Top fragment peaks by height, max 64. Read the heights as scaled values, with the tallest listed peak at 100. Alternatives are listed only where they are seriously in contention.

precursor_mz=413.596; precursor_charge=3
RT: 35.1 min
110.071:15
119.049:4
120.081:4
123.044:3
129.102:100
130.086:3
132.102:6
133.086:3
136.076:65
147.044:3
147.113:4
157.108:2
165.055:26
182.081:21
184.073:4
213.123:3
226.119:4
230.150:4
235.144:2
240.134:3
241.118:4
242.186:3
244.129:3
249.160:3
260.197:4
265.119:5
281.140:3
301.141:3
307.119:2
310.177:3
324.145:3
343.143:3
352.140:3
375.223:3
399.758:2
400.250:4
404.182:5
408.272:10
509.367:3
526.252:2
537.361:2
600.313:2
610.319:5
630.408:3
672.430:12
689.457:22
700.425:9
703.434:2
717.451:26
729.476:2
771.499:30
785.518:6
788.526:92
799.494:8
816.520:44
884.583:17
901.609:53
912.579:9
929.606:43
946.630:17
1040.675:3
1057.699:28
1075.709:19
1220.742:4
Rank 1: RRKLYVLKY, near certain
Formula: C59H99N17O12 | Calculated mass: 1237.7659 Da | Share of listed intensity explained: 54% | Bonds covered: 5 of 8 | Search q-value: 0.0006 | Source protein: BLOC-3 complex member HPS1 (HPS1, Q92902) | Location: 106-114 | Species: Homo sapiens | Neutral mass: 1237.766 Da
Peak identities: 788.526 = a6; 136.076 = immonium Y; 901.609 = a7; 816.520 = b6; 929.606 = b7; 1057.699 = b8; 717.451 = b5; 689.457 = a5; 182.081 = y1; 912.579 = b7-NH3; 700.425 = b5-NH3; 799.494 = b6-NH3; 400.250 = b6-NH3^2; 310.177 = y2; 1040.675 = b8-NH3; 399.758 = b6-H2O^2; 537.361 = b4-NH3; 157.108 = b2^2

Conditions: The specimen is from Homo sapiens. The sample: material: lung tumor tissue; clinical group: non-small cell lung carcinoma; extract: MHC class I immunoprecipitation (W6/32), eluted peptides. Enzyme: none (no digestion step). The measurements were made on orbitrap.